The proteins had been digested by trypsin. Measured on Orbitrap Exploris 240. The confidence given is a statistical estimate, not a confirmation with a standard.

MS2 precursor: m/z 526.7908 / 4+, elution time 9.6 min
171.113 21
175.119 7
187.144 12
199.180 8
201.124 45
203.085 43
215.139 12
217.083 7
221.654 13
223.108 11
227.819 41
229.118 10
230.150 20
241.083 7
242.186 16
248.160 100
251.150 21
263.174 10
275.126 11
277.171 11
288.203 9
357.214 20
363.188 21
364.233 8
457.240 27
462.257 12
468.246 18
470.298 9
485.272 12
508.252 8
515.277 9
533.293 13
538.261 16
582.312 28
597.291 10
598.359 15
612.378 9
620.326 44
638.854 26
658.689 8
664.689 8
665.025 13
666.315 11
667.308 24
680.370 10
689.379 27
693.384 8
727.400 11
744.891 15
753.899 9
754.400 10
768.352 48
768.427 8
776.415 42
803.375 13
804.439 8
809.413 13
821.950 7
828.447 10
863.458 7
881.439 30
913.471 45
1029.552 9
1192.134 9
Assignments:
  248.16 y2 +TK
  363.19 y3 +D
  462.26 y4 +V
  533.29 y5 +A
  620.33 y6 +S
  776.42 y8 +GV
  913.47 y9 +H
  457.24 y9++
  582.31 y11++ +LH
  638.85 y12++ +L
  689.38 y13++ +T
  753.90 y14++ +E
  242.19 b2 +LK
  357.21 b3 +D
  470.30 b4 +I
  598.36 b5 +Q
  727.40 b6 +E
  828.45 b7 +T
  693.38 b12++
  821.95 b15++ +VSA
  230.15 y2-H2O
  515.28 y5-H2O
  680.37 y13-H2O++
  744.89 y14-H2O++
  809.41 y15-NH3++
  171.11 internal-AV
  187.14 internal-TL-CO
  201.12 internal-DI-CO
  215.14 internal-TL
  217.08 internal-DT
  229.12 internal-DI
  251.15 internal-LH
  275.13 internal-HH
  364.23 internal-LLH
  485.27 internal-KDIQ
  754.40 y14++ iso1
Rank 1: LKDIQETLLHHGVSAVDTK (confident)
PTMs: none | Calculated mass: 2103.1324 Da | Backbone bonds with an ion: 15 of 18 | Precursor neutral mass: 2103.134 Da